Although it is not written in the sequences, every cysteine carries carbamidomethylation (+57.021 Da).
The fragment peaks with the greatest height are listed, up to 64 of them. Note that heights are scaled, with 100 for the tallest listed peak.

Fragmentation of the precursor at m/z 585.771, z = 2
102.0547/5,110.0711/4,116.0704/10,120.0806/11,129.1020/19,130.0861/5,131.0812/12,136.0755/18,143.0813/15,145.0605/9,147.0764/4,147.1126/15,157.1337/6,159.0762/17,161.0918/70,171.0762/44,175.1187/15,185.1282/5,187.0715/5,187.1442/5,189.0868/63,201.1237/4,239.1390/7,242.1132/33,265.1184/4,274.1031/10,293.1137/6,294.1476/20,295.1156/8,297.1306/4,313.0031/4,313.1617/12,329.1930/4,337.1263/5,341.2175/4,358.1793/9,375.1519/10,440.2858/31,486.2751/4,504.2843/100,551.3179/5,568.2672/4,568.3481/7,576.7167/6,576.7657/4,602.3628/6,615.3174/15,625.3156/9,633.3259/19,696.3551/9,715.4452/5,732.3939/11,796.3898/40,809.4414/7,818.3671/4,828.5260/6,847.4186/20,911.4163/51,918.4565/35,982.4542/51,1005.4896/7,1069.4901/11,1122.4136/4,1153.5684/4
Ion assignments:
- 129.1020: y1-H2O
- 130.0861: y1-NH3
- 131.0812: internal SA-CO
- 136.0755: imm Y
- 143.0813: internal AA
- 147.1126: y1
- 159.0762: internal SA
- 161.0918: a2
- 171.0762: b2-H2O
- 187.0715: internal AD
- 189.0868: b2
- 201.1237: y2-NH3
- 242.1132: b3-H2O
- 274.1031: internal SAD
- 375.1519: b4
- 576.7657: precursor-H2O²⁺
- 615.3174: y6-H2O
- 633.3259: y6
- 796.3898: y7
- 911.4163: y8
- 982.4542: y9
- 1069.4901: y10
Best hit: TSADYSAWAAK
Probability: 0.90
Mods: none | Elemental formula: C52H75N13O18 | Calculated monoisotopic mass: 1169.5353 Da | Explained intensity: 54% | Bonds covered: 6 of 10 | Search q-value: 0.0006 | Observed mass: 1169.527 Da

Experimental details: Material from Nicotiana benthamiana was analysed. The sample: material: leaf nuclear fractions and isolated Cajal bodies; extract: fluorescence-activated sorted nuclei and particles, crosslink reversed; method: label-free, Orbitrap Exploris 480, top20 HCD; pooled peak list. The proteins were cleaved with trypsin. Peaks come from MaxQuant's processed lists, in which most multiply charged fragments are given as 1+.